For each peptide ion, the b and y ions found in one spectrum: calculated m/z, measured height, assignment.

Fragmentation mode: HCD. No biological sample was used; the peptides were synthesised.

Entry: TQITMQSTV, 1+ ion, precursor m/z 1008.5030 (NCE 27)
[230.11 999] "b2"
[343.20 694] "b3"
[434.22 547] "y4"
[444.25 915] "b4"
[565.27 389] "y5"
[575.29 694] "b5"
[666.31 400] "y6"
[703.34 852] "b6"
[779.40 273] "y7"
[790.38 694] "b7"
[891.42 252] "b8"

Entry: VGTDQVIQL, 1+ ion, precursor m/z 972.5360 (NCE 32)
[157.10 90] "b2"
[258.14 110] "b3"
[260.16 180] "y2"
[373.17 440] "b4"
[501.23 999] "b5"
[600.30 739] "b6"
[713.38 210] "b7"
[841.44 80] "b8"

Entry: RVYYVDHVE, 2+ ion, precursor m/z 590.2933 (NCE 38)
[148.06 40] "y1"
[247.13 40] "y2"
[384.19 30] "y3"
[419.24 30] "b3"
[467.23 130] "b7++"
[582.30 110] "b4"
[681.37 80] "b5"
[796.40 999] "b6"
[933.46 70] "b7"

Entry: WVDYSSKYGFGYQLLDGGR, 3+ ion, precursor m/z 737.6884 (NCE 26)
[175.12 30] "y1"
[232.14 10] "y2"
[286.15 200] "b2"
[289.16 130] "y3"
[315.68 20] "y6++"
[379.71 20] "y7++"
[401.18 70] "b3"
[404.19 140] "y4"
[461.24 20] "y8++"
[517.27 210] "y5"
[564.25 20] "b4"
[630.36 230] "y6"
[645.79 20] "b11++"
[651.28 20] "b5"
[758.42 120] "y7"
[780.89 60] "y14++"
[791.35 20] "b13++"
[824.41 170] "y15++"
[905.94 160] "y16++"
[921.48 50] "y8"
[961.95 10] "b16++"
[963.46 999] "y17++"
[978.50 110] "y9"
[1012.99 180] "y18++"
[1086.49 20] "b9"
[1125.57 30] "y10"
[1182.59 100] "y11"
[1233.56 20] "b10"
[1290.58 20] "b11"
[1345.65 90] "y12"
[1453.64 20] "b12"

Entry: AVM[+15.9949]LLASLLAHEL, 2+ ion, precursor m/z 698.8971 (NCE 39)
[132.10 70] "y1"
[171.11 400] "b2"
[318.15 999] "b3"
[398.20 569] "y3"
[431.23 150] "b4"
[469.24 200] "y4"
[544.32 20] "b5"
[582.32 90] "y5"
[695.41 40] "y6"
[782.44 50] "y7"
[853.48 80] "y8"
[966.56 60] "y9"
[1079.65 20] "y10"

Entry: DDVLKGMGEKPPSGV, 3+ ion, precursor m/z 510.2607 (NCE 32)
[118.09 719] "y1"
[175.11 490] "y2"
[231.06 719] "b2"
[262.14 40] "y3"
[330.13 340] "b3"
[359.19 120] "y4"
[380.19 20] "b7++"
[443.21 70] "b4"
[451.23 100] "y9++"
[456.25 999] "y5"
[543.78 869] "y11++"
[584.34 270] "y6"
[585.79 60] "b11++"
[600.33 679] "y12++"
[628.33 120] "b6"
[649.86 400] "y13++"
[677.84 40] "b13++"
[706.35 90] "b14++"
[707.37 100] "y14++"
[713.38 80] "y7"
[770.40 310] "y8"
[901.44 130] "y9"
[958.47 330] "y10"
[1086.56 50] "y11"

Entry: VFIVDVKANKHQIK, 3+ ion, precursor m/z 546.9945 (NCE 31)
[147.11 130] "y1"
[247.14 490] "b2"
[260.20 60] "y2"
[360.23 70] "b3"
[388.26 40] "y3"
[483.80 70] "y8++"
[525.31 100] "y4"
[533.33 260] "y9++"
[574.32 20] "b5"
[590.84 320] "y10++"
[640.38 709] "y11++"
[653.41 20] "y5"
[696.92 999] "y12++"
[767.45 40] "y6"
[770.45 360] "y13++"
[838.49 120] "y7"
[966.58 60] "y8"
[1065.65 20] "y9"
[1180.68 30] "y10"

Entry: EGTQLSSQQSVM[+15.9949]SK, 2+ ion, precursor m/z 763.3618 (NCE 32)
[147.11 50] "y1"
[187.07 60] "b2"
[234.14 180] "y2"
[288.12 50] "b3"
[381.18 380] "y3"
[416.18 130] "b4"
[480.25 130] "y4"
[529.26 90] "b5"
[567.28 290] "y5"
[616.29 20] "b6"
[619.81 10] "y11++"
[695.34 180] "y6"
[823.40 120] "y7"
[831.38 10] "b8"
[910.43 370] "y8"
[959.44 10] "b9"
[997.46 999] "y9"
[1110.55 370] "y10"
[1238.60 40] "y11"

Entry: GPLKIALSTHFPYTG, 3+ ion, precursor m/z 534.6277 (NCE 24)
[155.08 20] "b2"
[177.09 350] "y2"
[268.17 20] "b3"
[396.26 20] "b4"
[509.34 30] "b5"
[509.81 80] "b10++"
[580.38 40] "b6"
[583.34 300] "b11++"
[631.87 220] "b12++"
[693.47 30] "b7"
[713.40 999] "b13++"
[763.92 100] "b14++"
[881.55 30] "b9"
[1018.60 10] "b10"
[1165.67 30] "b11"

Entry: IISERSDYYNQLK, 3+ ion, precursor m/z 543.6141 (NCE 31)
[147.11 50] "y1"
[227.18 60] "b2"
[260.20 50] "y2"
[388.26 10] "y3"
[502.30 20] "y4"
[593.80 20] "y9++"
[658.32 20] "y10++"
[665.36 20] "y5"
[701.83 999] "y11++"
[758.38 290] "y12++"
[828.43 20] "y6"

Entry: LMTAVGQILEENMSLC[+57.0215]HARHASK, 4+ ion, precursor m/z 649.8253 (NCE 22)
[245.13 235] "b2"
[583.80 59] "y10++"
[594.95 118] "y15+++"
[694.34 176] "y18+++"
[701.37 118] "b7"
[706.34 176] "y12++"
[727.36 235] "y19+++"
[751.04 118] "y20+++"
[770.86 235] "y13++"
[784.72 999] "y21+++"
[788.39 118] "b21+++"
[814.45 118] "b8"
[828.40 118] "y22+++"
[835.38 588] "y14++"
[891.92 529] "y15++"
[948.46 176] "y16++"
[1041.00 176] "y18++"
[1090.54 59] "y19++"